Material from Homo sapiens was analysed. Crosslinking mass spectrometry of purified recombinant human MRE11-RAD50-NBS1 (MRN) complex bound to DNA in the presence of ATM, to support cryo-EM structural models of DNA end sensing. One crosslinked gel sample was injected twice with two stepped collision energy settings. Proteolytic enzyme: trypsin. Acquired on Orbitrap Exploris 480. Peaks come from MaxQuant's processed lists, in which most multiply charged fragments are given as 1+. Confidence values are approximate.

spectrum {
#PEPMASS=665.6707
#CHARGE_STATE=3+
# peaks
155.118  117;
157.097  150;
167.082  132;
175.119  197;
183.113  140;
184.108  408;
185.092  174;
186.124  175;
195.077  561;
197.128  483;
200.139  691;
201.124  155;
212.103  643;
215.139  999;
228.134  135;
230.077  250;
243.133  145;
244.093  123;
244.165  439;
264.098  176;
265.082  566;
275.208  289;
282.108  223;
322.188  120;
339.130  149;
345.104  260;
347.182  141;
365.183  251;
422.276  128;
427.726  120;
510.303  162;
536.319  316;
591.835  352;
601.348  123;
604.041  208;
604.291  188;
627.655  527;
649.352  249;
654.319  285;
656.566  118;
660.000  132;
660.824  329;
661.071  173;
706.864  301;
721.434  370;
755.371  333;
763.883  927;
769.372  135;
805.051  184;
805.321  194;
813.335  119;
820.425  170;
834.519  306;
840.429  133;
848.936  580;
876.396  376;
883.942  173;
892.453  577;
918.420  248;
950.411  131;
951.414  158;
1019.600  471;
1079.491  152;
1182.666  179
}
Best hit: NPSGINDDYGQLK(+57.02)NFKK - highly likely, 90%
Modifications: carbamidomethylation on K13
Elemental formula: C87H135N25O29
Calculated monoisotopic mass: 1993.9858 Da
Explained intensity: 59%
Bond coverage: 14 of 16
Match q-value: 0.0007
Source protein: Nibrin (NBN, O60934)
Location: 671-687
Taxon: Homo sapiens
Labelled peaks:
- internal PS-CO, 157.10
- internal PS-H2O, 167.08
- a2, 184.11
- internal PS, 185.09
- b2-NH3, 195.08
- internal IN-CO, 200.14
- b2, 212.10
- internal IN, 228.13
- internal ND, 230.08
- y2, 275.21
- b3-NH3, 282.11
- b4-NH3, 339.13
- internal NDD, 345.10
- y3, 422.28
- y8 2+, 510.30
- y4, 536.32
- y9 2+, 591.84
- y16 3+, 627.66
- y10 2+, 649.35
- prec-NH3 3+, 660.00
- y11 2+, 706.86
- y5, 721.43
- y12-NH3 2+, 755.37
- y12 2+, 763.88
- b8, 813.34
- y13 2+, 820.43
- y6, 834.52
- y14-NH3 2+, 840.43
- y14 2+, 848.94
- y15-NH3 2+, 883.94
- y15 2+, 892.45
- y8, 1019.60
- y9, 1182.67